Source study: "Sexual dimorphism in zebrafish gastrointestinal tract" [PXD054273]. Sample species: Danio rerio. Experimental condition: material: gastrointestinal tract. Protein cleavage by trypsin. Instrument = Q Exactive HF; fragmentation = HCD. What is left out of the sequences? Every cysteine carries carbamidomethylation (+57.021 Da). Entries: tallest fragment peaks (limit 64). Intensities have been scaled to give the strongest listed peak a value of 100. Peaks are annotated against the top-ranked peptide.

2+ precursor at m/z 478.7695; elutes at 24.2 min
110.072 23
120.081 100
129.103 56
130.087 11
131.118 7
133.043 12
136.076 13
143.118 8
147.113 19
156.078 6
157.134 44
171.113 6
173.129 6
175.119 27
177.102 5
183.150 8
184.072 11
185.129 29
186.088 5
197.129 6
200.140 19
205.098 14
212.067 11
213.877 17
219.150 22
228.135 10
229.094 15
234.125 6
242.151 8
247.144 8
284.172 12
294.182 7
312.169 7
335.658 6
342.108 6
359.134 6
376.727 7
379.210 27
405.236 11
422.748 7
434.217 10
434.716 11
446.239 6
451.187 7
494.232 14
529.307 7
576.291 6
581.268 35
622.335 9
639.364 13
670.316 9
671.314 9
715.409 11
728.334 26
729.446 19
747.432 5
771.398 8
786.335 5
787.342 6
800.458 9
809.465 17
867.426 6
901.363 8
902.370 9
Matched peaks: 147.113 is y1 | 284.172 is y2 | 639.364 is y5 | 376.727 is y6(2+) | 809.465 is y7 | 405.236 is y7(2+) | 205.098 is b2 | 446.239 is b4 | 129.103 is y1-H2O | 130.087 is y1-NH3 | 622.335 is y5-NH3 | 177.102 is a2 | 110.072 is imm H | 120.081 is imm F
Ranked matches:
- FGLQQVHK | 99%
Modified residues: none
Elemental formula: C44H69N13O11
Calculated monoisotopic mass: 955.5240 Da
Share of listed intensity explained: 34%
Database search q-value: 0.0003
Protein match: Latexin isoform X1 (lxn, A0A8M3ASB5)
Protein positions: 93-100
Organism: Danio rerio
Precursor neutral mass: 955.524 Da
Cleavage: one end was not made by the enzyme
Order taken from the database: Q5-V6